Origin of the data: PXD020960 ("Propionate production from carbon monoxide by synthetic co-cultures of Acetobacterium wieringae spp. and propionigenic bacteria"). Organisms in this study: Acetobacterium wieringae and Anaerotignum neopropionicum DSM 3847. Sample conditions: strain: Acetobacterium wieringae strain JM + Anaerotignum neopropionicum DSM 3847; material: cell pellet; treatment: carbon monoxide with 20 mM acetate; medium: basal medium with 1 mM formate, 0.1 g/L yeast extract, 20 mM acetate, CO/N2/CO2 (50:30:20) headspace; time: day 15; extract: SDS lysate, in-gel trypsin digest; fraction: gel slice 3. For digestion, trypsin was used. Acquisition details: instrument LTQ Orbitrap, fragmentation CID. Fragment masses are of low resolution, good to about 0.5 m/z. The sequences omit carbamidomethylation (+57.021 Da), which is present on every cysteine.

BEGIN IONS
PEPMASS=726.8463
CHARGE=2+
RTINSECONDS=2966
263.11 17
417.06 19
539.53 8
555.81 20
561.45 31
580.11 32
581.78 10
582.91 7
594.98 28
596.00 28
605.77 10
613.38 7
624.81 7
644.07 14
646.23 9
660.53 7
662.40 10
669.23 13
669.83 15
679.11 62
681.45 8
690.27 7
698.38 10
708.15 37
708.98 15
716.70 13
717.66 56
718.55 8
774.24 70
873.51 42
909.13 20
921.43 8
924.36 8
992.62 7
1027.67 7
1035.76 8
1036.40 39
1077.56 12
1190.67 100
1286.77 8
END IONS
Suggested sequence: VGFIYVGPADDGGW
Match confidence: probable, 90%
Monoisotopic mass: 1451.6721 Da | Precursor error: +4.1 ppm | Intensity explained: 38% | Bonds covered: 3 of 13 | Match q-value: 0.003 | From protein: BMP family ABC transporter substrate-binding protein (ACWI_25320, A0A1F2PES9) | Organism: Acetobacterium wieringae | Precursor neutral mass: 1451.678 Da | Termini: one end was not made by the enzyme
What each peak is: y8 774.24, b6 679.11, precursor-H2O^2+ 717.66, y9 873.51, y10 1036.40, b5 580.11, b4 417.06